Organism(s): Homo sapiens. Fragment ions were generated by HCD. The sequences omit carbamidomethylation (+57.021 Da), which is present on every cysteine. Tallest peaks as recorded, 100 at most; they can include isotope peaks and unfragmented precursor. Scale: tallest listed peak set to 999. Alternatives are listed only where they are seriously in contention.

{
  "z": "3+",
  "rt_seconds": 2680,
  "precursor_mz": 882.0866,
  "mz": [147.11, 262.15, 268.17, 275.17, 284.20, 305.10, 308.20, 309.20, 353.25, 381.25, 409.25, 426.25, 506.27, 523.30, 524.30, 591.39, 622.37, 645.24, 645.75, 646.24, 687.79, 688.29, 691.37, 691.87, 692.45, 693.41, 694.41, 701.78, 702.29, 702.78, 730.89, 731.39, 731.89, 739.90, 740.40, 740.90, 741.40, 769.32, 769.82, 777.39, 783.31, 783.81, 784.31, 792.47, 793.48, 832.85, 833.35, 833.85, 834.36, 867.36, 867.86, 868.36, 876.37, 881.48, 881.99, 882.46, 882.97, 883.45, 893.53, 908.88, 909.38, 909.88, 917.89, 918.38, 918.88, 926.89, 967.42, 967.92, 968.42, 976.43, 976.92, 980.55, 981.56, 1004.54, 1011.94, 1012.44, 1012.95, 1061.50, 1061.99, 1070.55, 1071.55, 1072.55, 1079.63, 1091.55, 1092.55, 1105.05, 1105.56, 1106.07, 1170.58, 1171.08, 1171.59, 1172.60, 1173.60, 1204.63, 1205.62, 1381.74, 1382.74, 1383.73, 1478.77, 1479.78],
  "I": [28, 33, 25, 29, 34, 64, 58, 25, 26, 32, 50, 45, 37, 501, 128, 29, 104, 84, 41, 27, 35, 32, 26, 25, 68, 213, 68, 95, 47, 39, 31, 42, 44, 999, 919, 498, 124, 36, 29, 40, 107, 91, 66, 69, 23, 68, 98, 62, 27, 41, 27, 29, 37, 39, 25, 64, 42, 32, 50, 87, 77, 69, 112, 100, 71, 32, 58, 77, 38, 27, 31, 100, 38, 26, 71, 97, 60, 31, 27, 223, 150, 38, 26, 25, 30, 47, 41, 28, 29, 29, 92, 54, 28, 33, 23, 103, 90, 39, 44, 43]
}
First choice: (+42.01)-MMMSDENHRDIYVSTVAVPPPGR
Estimated confidence: 99%
Formula: C112H178N32O36S3
Monoisotopic mass: 2643.2244 Da
Share of listed intensity explained: 42%
Bond coverage: 12 of 22
Measured neutral mass: 2643.238 Da
Explained peaks:
426.25  y(4)
523.30  y(5) +P
262.15  y(5)++
622.37  y(6) +V
693.41  y(7) +A
792.47  y(8) +V
893.53  y(9) +T
980.55  y(10) +S
1079.63  y(11) +V
1105.05  y(20)++
1170.58  y(21)++ +M
305.10  b(2) +(+42.01)-MM
645.24  b(10)++
701.78  b(11)++ +I
783.31  b(12)++ +Y
832.85  b(13)++ +V
876.37  b(14)++ +S
926.89  b(15)++ +T
976.43  b(16)++ +V
1011.94  b(17)++ +A
506.27  y(5)-NH3
867.36  b(14)-H2O++
917.89  b(15)-H2O++
967.42  b(16)-H2O++
967.92  b(16)-NH3++
268.17  int. AVP
524.30  y(5) iso1
645.75  b(10)++ iso1
646.24  b(10)++ iso2
694.41  y(7) iso1
702.29  b(11)++ iso1
702.78  b(11)++ iso2
783.81  b(12)++ iso1
784.31  b(12)++ iso2
793.48  y(8) iso1
833.35  b(13)++ iso1
833.85  b(13)++ iso2
867.86  b(14)-H2O++ iso1
868.36  b(14)-H2O++ iso2
918.38  b(15)-H2O++ iso1
918.88  b(15)-H2O++ iso2
968.42  b(16)-NH3++ iso1
976.92  b(16)++ iso1
981.56  y(10) iso1
1012.44  b(17)++ iso1
1012.95  b(17)++ iso2
1105.56  y(20)++ iso1
1106.07  y(20)++ iso2
1171.08  y(21)++ iso1